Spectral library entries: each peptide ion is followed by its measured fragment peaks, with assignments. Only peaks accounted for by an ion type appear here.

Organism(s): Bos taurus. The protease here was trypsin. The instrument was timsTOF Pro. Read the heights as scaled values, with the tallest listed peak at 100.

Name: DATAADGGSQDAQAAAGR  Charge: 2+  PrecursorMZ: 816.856
- mz=1632.70 int=84 = precursor
- mz=1345.60 int=24 = y(15)
- mz=1274.55 int=18 = y(14)
- mz=1204.53 int=42 = y(13) isotope
- mz=1203.53 int=34 = y(13)
- mz=1088.50 int=75 = y(12)
- mz=1031.47 int=51 = y(11)
- mz=1014.44 int=13 = y(11)-17
- mz=974.46 int=41 = y(10)
- mz=887.43 int=30 = y(9)
- mz=807.86 int=61 = precursor-18^2
- mz=759.36 int=100 = y(8)
- mz=746.28 int=38 = b(9)
- mz=723.83 int=27 = y(16)^2
- mz=673.30 int=43 = y(15)^2
- mz=659.26 int=36 = b(8)
- mz=644.34 int=45 = y(7)
- mz=637.78 int=25 = y(14)^2
- mz=628.78 int=10 = y(14)-18^2
- mz=602.26 int=11 = y(13)^2
- mz=602.24 int=27 = b(7)
- mz=593.26 int=10 = y(13)-18^2
- mz=573.31 int=37 = y(6)
- mz=545.21 int=51 = b(6)
- mz=430.19 int=19 = b(5)
- mz=412.18 int=66 = b(5)-18
- mz=374.21 int=77 = y(4)
- mz=359.15 int=34 = b(4)
- mz=341.14 int=63 = b(4)-18
- mz=315.12 int=16 = int QDA
- mz=270.10 int=10 = b(3)-18
- mz=232.14 int=11 = y(2)
Probability correct: 99%

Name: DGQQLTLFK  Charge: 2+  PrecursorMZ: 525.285
- mz=860.49 int=26 = y(7)-17
- mz=749.45 int=100 = y(6)
- mz=732.43 int=56 = y(6)-17
- mz=731.44 int=10 = y(6)-18
- mz=621.39 int=41 = y(5)
- mz=508.31 int=53 = y(4)
- mz=456.28 int=17 = int QLTL
- mz=429.17 int=7 = b(4)
- mz=301.11 int=21 = b(3)
- mz=294.18 int=26 = y(2)
Probability correct: 99%

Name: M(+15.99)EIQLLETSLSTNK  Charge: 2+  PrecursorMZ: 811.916
- mz=1362.68 int=17 = b(12)
- mz=1233.66 int=55 = y(11)
- mz=1105.59 int=43 = y(10)
- mz=992.52 int=84 = y(9)
- mz=879.44 int=40 = y(8)
- mz=744.39 int=23 = b(6)
- mz=680.39 int=16 = b(6)-64
- mz=649.35 int=29 = y(6)
- mz=631.30 int=100 = b(5)
- mz=518.22 int=30 = b(4)
- mz=484.27 int=17 = int EIQL
- mz=362.17 int=16 = a(3)
- mz=277.08 int=16 = b(2)
Probability correct: 99%

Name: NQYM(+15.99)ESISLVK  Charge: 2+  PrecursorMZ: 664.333
- mz=1327.65 int=17 = precursor
- mz=1085.55 int=100 = y(9)
- mz=951.38 int=7 = b(8)-18
- mz=922.49 int=59 = y(8)
- mz=905.48 int=7 = y(8)-17
- mz=858.49 int=39 = y(8)-64
- mz=775.46 int=65 = y(7)
- mz=757.44 int=32 = y(7)-18
- mz=646.41 int=66 = y(6)
- mz=559.38 int=25 = y(5)
- mz=553.20 int=12 = b(4)
- mz=543.28 int=19 = y(9)^2
- mz=461.75 int=6 = y(8)^2
- mz=453.24 int=5 = y(8)-17^2
- mz=446.30 int=34 = y(4)
- mz=406.17 int=48 = b(3)
- mz=246.19 int=15 = y(2)
- mz=243.11 int=17 = b(2)
Probability correct: 99%